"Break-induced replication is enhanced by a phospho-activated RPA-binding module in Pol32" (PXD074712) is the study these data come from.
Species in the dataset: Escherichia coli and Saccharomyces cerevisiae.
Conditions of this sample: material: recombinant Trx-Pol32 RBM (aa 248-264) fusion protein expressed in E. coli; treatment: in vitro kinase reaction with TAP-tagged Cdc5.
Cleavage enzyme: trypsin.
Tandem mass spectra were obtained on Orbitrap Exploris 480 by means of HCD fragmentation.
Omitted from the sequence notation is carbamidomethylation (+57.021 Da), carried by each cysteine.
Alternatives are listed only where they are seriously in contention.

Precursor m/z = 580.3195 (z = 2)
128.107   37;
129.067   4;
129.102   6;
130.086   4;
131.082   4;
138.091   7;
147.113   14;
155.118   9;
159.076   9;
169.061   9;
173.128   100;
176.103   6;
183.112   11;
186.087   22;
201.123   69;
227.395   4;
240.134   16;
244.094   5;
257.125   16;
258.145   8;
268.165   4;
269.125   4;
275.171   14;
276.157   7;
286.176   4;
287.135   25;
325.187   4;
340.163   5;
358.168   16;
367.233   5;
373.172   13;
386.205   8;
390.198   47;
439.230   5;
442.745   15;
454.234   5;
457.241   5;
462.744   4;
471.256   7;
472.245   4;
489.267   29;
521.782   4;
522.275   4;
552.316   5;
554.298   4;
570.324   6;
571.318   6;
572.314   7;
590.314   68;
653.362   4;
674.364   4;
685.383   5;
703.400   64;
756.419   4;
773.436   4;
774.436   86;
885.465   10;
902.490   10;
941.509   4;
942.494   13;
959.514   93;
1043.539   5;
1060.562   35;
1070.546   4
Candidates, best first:
#1 VTGQALTVNEK | near certain, 99%
Elemental formula: C49H86N14O18; Theoretical neutral mass: 1158.6245 Da; Precursor mass error: -0.0 ppm; Backbone bonds with an ion: 10 of 10; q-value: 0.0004; From protein: Succinate dehydrogenase flavoprotein subunit (sdhA, P0AC43); Protein positions: 364-374; Species: Escherichia coli; Neutral mass: 1158.624 Da; Stretches of unproven order: none
Fragment assignments: 147.113 = y_1 | 276.157 = y_2 | 390.198 = y_3 | 489.267 = y_4 | 590.314 = y_5 | 703.400 = y_6 | 774.436 = y_7 | 902.490 = y_8 | 959.514 = y_9 | 1060.562 = y_10 | 201.123 = b_2 | 258.145 = b_3 | 386.205 = b_4 | 457.241 = b_5 | 570.324 = b_6 | 129.102 = y_1-H2O | 130.086 = y_1-NH3 | 373.172 = y_3-NH3 | 471.256 = y_4-H2O | 472.245 = y_4-NH3 | 685.383 = y_6-H2O | 756.419 = y_7-H2O | 885.465 = y_8-NH3 | 442.745 = y_8-H2O++ | 941.509 = y_9-H2O | 942.494 = y_9-NH3 | 1043.539 = y_10-NH3 | 521.782 = y_10-H2O++ | 522.275 = y_10-NH3++ | 183.112 = b_2-H2O | 240.134 = b_3-H2O | 439.230 = b_5-H2O | 552.316 = b_6-H2O | 653.362 = b_7-H2O | 173.128 = a_2 | 571.318 = precursor-H2O++ | 131.082 = internal-TG-CO | 159.076 = internal-TG | 186.087 = internal-GQ | 244.094 = internal-NE | 257.125 = internal-GQA | 268.165 = internal-ALT-H2O | 269.125 = internal-TGQ-H2O | 286.176 = internal-ALT | 287.135 = internal-TGQ